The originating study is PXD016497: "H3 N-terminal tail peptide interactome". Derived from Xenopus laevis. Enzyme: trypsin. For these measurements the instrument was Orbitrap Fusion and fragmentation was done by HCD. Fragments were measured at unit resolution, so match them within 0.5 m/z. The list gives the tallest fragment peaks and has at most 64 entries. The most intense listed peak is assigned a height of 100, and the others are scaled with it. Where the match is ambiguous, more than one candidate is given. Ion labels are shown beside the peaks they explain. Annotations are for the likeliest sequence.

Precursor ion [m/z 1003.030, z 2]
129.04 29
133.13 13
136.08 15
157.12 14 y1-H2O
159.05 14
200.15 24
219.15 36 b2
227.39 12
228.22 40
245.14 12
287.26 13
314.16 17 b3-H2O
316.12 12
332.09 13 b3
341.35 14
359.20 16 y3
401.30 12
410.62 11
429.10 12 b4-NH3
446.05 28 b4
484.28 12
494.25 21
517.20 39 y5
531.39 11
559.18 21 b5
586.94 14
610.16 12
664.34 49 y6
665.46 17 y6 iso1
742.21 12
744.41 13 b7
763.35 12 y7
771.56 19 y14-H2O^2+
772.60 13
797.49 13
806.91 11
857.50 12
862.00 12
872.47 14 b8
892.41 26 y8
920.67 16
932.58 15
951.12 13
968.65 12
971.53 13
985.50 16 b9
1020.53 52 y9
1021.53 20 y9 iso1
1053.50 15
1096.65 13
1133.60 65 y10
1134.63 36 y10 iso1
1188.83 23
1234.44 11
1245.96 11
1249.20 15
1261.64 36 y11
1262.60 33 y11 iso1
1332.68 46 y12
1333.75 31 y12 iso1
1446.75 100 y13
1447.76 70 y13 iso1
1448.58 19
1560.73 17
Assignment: SMININAQLQEVFGTAIR - firm
Modified residues: none
Elemental formula: C87H145N25O27S
Calculated monoisotopic mass: 2004.0462 Da
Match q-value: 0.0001